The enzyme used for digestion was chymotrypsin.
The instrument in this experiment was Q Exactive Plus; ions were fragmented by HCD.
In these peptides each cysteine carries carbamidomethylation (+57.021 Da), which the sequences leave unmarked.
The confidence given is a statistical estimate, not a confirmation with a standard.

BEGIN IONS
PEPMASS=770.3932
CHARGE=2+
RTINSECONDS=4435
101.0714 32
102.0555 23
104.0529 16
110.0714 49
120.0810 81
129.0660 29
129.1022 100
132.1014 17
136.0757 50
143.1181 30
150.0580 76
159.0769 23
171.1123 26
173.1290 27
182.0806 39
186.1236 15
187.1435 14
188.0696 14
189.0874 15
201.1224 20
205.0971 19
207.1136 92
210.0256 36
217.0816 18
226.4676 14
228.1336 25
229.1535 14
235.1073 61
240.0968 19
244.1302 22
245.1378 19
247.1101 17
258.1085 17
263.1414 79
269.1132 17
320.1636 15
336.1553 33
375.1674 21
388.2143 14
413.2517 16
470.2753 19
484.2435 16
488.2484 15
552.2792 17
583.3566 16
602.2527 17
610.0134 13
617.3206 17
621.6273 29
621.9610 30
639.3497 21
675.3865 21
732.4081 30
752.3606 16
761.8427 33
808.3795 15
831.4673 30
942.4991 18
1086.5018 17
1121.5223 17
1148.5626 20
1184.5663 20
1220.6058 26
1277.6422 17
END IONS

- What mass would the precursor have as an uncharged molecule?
  Neutral mass = 2 × (m/z − 1.00728) = 1538.772 Da.

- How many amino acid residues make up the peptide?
  Residue count: 15.

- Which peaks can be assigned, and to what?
  a2+	207.11
Imm-F	120.08
y2+	263.14
y1+	150.06
b2+	235.11
b3+	336.16
Imm-Q	101.07
y8+	831.47
y7+	732.41
b12+	1220.61
b4-H2O+	375.17
y6+	675.39
y9-NH3+	942.50
b11-H2O++	552.28
b13+	1277.64
internal QVGK	413.25
Imm-M	104.05
b10-H2O++	488.25
b8+	808.38
y3+	320.16

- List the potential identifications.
  SFTGSTQVGKQVGLM
How sure: secure

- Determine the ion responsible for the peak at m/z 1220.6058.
  m/z: 1220.6058 | Ion: b12+ | Description: the first 12 residues (SFTGSTQVGKQV), charge 1+

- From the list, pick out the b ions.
  b2, b3, b8, b12 and b13.

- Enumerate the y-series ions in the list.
  y1, y2, y3, y6, y7 and y8.